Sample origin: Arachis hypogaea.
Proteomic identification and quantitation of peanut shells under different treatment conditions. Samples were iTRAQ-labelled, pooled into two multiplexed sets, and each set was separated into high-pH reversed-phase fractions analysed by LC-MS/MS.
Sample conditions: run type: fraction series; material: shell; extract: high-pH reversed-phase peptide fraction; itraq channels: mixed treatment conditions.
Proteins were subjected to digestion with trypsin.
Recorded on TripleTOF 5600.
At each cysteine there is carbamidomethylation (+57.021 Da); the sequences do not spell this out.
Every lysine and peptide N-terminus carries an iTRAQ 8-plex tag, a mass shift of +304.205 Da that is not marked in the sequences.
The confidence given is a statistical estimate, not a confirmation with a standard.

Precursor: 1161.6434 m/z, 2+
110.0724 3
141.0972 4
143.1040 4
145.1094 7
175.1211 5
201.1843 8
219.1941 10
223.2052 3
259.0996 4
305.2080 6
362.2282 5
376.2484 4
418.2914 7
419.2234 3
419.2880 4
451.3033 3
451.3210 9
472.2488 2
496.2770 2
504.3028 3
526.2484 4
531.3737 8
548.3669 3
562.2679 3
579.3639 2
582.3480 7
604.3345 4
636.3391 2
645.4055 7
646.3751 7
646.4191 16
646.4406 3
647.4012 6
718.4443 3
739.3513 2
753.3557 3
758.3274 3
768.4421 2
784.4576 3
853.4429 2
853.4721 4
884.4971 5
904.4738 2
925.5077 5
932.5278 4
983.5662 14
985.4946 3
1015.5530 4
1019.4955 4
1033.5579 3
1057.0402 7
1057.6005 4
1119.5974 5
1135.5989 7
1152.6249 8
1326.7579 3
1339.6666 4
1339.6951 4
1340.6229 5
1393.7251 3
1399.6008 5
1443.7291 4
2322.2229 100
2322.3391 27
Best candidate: IIN[+0.9840]HTVPETLMADMK
P(correct): 45%
Marked peaks:
immonium H: 110.0724
whole tag: 305.2080
b1: 418.2914
y1: 451.3210
b2: 531.3737
y2: 582.3480
b3: 646.4191
b5: 884.4971
b6: 983.5662
p-H2O++: 1152.6249
y9: 1339.6951
p: 2322.2229